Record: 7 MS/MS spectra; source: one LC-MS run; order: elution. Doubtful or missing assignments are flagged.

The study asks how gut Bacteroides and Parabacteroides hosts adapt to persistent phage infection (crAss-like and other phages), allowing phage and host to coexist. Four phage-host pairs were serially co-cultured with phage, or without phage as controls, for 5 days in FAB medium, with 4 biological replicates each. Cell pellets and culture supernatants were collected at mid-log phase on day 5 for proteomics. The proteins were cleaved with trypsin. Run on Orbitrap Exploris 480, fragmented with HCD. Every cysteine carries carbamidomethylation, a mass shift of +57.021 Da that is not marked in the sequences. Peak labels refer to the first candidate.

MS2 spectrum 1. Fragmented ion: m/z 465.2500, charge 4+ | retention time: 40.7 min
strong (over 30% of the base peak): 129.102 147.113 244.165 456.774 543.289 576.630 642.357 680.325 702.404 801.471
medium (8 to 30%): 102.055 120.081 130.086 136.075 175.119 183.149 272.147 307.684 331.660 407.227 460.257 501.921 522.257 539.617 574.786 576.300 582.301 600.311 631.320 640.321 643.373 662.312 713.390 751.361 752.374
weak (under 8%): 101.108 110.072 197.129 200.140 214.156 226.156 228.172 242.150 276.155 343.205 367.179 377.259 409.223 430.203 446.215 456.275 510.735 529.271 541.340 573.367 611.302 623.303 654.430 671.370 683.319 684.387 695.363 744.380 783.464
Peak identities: 175.12 [y1] | 446.22 [y7(2+)] | 510.74 [y8(2+)] | 574.79 [y9(2+)] | 631.32 [y10(2+)] | 695.36 [y11(2+)] | 752.37 [y12(2+)] | 501.92 [y12(3+)] | 539.62 [y13(3+)] | 582.30 [y14(3+)] | 242.15 [b2] | 214.16 [a2] | 101.11 [Imm-K] | 102.06 [Imm-E]
Likeliest peptide: IQINQLKENRTDTER
Chance of being right: 90%
Bond coverage: 9 of 14
Residues the ladder does not order: N9-E14
Looks chimeric with: ITRGDVAGTDYPK (3+, m/z 464.91): 147.11 [y1] | 244.17 [y2] | 407.23 [y3] | 522.26 [y4] | 543.29 [b5] | 623.30 [y5] | 642.36 [b6] | 680.33 [y6] | 713.39 [b7] | 751.36 [y7]

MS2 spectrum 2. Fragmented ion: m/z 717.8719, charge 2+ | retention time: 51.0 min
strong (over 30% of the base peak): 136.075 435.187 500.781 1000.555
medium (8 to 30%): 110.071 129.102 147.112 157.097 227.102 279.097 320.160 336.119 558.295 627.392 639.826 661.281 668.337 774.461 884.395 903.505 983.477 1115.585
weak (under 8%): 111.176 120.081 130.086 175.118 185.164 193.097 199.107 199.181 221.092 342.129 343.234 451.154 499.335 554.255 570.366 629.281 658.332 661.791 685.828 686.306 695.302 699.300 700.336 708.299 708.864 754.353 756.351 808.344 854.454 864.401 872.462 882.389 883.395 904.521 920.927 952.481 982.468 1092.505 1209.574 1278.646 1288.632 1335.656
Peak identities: 147.11 [y1] | 343.23 [y3] | 499.34 [y4] | 570.37 [y5] | 627.39 [y6] | 774.46 [y7] | 903.51 [y8] | 1000.56 [y9] | 500.78 [y9(2+)] | 1115.59 [y10] | 558.30 [y10(2+)] | 1278.65 [y11] | 639.83 [y11(2+)] | 1335.66 [y12] | 668.34 [y12(2+)] | 157.10 [b2] | 320.16 [b3] | 435.19 [b4] | 661.28 [b6] | 808.34 [b7] | 1092.51 [b10] | 1288.63 [b12] | 130.09 [y1-NH3] | 129.10 [a2] | 708.86 [precursor-H2O(2+)] | 193.10 [internal GY-CO] | 199.11 [internal PE-CO] | 221.09 [internal GY] | 227.10 [internal PE] | 279.10 [internal YD] | 336.12 [internal GYD] | 342.13 [internal DPE] | 658.33 [internal PEFGAR] | 120.08 [Imm-F] | 136.08 [Imm-Y]
Likeliest peptide: VGYDPEFGARPVK
Chance of being right: 99%
Bond coverage: 11 of 12
Residues the ladder does not order: P11-V12

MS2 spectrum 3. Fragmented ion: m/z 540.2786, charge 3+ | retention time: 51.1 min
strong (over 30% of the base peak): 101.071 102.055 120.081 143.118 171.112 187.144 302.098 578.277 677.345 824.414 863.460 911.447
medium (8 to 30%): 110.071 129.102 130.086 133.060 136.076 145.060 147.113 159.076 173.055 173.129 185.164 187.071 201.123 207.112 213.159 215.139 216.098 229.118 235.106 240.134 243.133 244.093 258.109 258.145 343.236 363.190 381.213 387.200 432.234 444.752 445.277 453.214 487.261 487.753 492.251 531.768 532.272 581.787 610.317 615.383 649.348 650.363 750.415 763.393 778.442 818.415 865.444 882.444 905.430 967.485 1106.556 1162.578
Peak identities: 818.42 [y7] | 905.43 [y8] | 453.21 [y8(2+)] | 1162.58 [y11] | 581.79 [y11(2+)] | 243.13 [b2] | 215.14 [a2] | 102.06 [Imm-E]
Likeliest peptide: LETISGLSADEAKER
Chance of being right: 90%
Bond coverage: 4 of 14
Protein's organism: Bacteroides intestinalis
Residues the ladder does not order: L1-E2, T3-I4, S5-L7, A9-R15
Looks chimeric with: GLSFVSQSEK (2+, m/z 541.28): 147.11 [y1] | 171.11 [b2] | 258.15 [b3] | 578.28 [y5] | 677.35 [y6] | 824.41 [y7] | 911.45 [y8]

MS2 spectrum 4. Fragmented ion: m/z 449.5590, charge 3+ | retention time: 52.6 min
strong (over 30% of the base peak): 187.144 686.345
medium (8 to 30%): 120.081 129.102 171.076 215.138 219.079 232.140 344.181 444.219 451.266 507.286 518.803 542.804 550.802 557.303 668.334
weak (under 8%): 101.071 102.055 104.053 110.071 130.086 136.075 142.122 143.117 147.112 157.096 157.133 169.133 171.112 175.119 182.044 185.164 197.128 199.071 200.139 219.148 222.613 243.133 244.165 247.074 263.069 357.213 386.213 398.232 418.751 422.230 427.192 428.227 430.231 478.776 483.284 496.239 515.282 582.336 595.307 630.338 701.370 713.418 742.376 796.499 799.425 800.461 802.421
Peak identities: 175.12 [y1] | 232.14 [y2] | 630.34 [y6] | 422.23 [y8(2+)] | 478.78 [y9(2+)] | 507.29 [y10(2+)] | 542.80 [y11(2+)] | 263.07 [b2] | 199.07 [b2-CH4SO] | 428.23 [precursor-CH4SO(3+)] | 104.05 [Imm-M]
Likeliest peptide: DM(+15.99)AGIGRPGMLGR
Chance of being right: 90%
Bond coverage: 7 of 12
Residues the ladder does not order: D1-M2, G6-R7, P8-L11

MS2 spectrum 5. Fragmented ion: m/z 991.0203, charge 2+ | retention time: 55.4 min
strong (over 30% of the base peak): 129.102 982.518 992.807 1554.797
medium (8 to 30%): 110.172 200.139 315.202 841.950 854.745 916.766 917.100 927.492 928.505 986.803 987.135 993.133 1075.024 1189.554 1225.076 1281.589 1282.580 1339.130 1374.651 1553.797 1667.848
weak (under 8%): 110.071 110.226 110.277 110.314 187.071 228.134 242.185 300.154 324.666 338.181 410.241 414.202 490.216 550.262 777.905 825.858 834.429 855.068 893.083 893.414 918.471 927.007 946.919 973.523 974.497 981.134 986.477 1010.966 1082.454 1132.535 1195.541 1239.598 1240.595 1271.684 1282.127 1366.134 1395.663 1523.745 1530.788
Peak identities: 315.20 [y3] | 1553.80 [y15] | 187.07 [b2] | 300.15 [b3] | 129.10 [y1-H2O] | 200.14 [y2-H2O] | 410.24 [b4-H2O] | 982.52 [precursor-NH3(2+)] | 110.07 [Imm-H]
Likeliest peptide: EGLKPGETGVFLETAHPAK
Chance of being right: 60%

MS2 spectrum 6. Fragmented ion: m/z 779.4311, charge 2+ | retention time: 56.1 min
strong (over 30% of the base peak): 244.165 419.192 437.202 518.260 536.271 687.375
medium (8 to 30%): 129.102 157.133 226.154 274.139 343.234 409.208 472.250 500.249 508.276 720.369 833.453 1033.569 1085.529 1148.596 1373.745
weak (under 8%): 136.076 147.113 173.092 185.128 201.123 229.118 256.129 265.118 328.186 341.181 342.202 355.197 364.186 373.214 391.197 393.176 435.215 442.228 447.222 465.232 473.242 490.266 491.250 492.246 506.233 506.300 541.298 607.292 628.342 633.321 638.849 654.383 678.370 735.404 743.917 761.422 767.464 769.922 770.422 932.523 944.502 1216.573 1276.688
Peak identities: 147.11 [y1] | 506.23 [y5] | 607.29 [y6] | 720.37 [y7] | 833.45 [y8] | 932.52 [y9] | 1033.57 [y10] | 1148.60 [y11] | 1276.69 [y12] | 638.85 [y12(2+)] | 1373.75 [y13] | 687.38 [y13(2+)] | 743.92 [y14(2+)] | 185.13 [b2] | 129.10 [y1-H2O] | 201.12 [y2-NH3] | 678.37 [y13-H2O(2+)] | 735.40 [y14-NH3(2+)] | 508.28 [b5-NH3] | 157.13 [a2] | 341.18 [internal PKD] | 442.23 [internal PKDT] | 541.30 [internal PKDTV] | 654.38 [internal PKDTVI]
Likeliest peptide: ALPKDTVILTAGCAK
Chance of being right: 90%
Bond coverage: 11 of 14
Protein's organism: Bacteroides intestinalis
Residues the ladder does not order: A11-A14

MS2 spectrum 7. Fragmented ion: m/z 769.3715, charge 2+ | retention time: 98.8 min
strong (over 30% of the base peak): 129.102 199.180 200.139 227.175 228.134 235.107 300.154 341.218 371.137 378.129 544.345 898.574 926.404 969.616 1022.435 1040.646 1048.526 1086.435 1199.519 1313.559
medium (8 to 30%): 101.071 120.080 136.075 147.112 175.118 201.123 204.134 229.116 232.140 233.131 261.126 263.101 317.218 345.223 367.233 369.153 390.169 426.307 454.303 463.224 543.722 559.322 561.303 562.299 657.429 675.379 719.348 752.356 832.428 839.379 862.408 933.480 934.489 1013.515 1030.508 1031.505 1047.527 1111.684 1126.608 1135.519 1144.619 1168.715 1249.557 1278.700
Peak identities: 175.12 [y1] | 559.32 [y5] | 719.35 [y6] | 832.43 [y7] | 933.48 [y8] | 1047.53 [y9] | 263.10 [b2] | 378.13 [b3] | 1030.51 [y9-NH3] | 235.11 [a2] | 120.08 [Imm-F] | 934.49 [y8 13C]
Likeliest peptide: DFDINTLCGDLVR
Chance of being right: 90%
Bond coverage: 8 of 12
Residues the ladder does not order: D1-F2, G9-V12
Looks chimeric with: IINICSM(+15.99)MSELGR (2+, m/z 770.37): 227.18 [b2] | 232.14 [y2] | 341.22 [b3] | 345.22 [y3] | 454.30 [b4] | 839.38 [y7] | 926.40 [y8] | 1086.44 [y9] | 1199.52 [y10] | 1313.56 [y11]